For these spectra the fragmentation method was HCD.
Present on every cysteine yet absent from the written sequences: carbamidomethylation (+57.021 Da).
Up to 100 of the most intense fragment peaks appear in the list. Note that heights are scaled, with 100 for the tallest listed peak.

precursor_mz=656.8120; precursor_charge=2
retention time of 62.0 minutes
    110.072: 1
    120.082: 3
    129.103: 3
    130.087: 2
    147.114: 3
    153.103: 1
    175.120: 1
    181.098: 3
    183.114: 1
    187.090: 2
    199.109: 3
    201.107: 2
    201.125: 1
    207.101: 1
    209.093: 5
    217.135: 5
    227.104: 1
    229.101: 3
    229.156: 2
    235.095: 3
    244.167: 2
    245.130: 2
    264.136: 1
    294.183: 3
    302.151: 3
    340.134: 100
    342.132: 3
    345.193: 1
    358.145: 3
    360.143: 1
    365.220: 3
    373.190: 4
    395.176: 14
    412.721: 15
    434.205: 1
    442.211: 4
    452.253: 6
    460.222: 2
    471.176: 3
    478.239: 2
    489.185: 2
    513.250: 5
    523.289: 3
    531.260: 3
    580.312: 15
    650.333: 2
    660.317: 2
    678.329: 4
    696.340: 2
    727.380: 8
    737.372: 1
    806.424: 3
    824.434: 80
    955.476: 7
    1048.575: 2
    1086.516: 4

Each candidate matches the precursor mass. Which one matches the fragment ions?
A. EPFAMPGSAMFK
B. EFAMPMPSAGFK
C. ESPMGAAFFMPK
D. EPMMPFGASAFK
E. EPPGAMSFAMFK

Answer: D

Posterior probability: 0.99
Peak annotations: 120.08 = immonium F; 129.10 = y1-H2O; 130.09 = y1-NH3; 147.11 = y1; 199.11 = a2; 201.11 = int PM-CO; 209.09 = b2-H2O; 217.14 = int PF-CO; 227.10 = b2; 229.10 = int PM; 245.13 = int PF; 294.18 = y2; 302.15 = int PFG; 340.13 = b3-H2O; 358.15 = b3; 360.14 = int PMM; 365.22 = y3; 373.19 = int PFGA; 412.72 = y8²⁺; 452.25 = y4; 460.22 = int PFGAS; 471.18 = b4-H2O; 478.24 = y9²⁺; 489.19 = b4; 523.29 = y5; 531.26 = int PFGASA; 580.31 = y6; 727.38 = y7; 806.42 = y8-H2O; 824.43 = y8; 955.48 = y9; 1086.52 = y10